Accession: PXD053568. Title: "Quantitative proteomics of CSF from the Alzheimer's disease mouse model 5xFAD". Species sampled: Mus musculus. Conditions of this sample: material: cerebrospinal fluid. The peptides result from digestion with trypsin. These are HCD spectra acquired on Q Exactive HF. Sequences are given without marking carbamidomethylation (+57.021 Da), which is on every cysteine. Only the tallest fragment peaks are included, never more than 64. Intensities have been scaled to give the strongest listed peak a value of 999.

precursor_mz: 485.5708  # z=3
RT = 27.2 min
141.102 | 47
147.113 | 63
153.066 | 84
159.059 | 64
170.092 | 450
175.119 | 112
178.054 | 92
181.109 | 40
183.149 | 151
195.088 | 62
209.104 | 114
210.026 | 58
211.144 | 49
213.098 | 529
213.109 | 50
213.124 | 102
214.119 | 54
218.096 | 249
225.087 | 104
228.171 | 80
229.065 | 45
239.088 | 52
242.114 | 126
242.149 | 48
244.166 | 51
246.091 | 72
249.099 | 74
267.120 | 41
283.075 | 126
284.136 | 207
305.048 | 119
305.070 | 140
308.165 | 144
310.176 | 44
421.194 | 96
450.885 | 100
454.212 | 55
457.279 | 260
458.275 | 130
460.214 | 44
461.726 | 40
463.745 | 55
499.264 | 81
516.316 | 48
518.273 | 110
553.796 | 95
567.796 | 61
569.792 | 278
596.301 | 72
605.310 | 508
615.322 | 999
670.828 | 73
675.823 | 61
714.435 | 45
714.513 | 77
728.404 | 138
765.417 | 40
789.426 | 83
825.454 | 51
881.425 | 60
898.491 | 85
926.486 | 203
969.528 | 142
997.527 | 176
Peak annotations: y2 +HG at 213.098, y3 +A at 284.136, y4 +H at 421.194, y8 at 881.425, y10(2+) +TR at 569.792, y11(2+) +A at 605.310, y12(2+) +M at 670.828, b2 +NM at 246.091, y2-18 at 195.088, y11-18(2+) at 596.301, b2-17 at 229.065, a2 at 218.096, int TRPY at 518.273
Call: NMATRPYSIHAHG - 99%
PTMs: none | Monoisotopic mass: 1453.6885 Da | Mass error: +1.4 ppm | Bonds covered: 7 of 12 | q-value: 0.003 | Precursor neutral mass: 1453.691 Da | Termini: one end was not made by the enzyme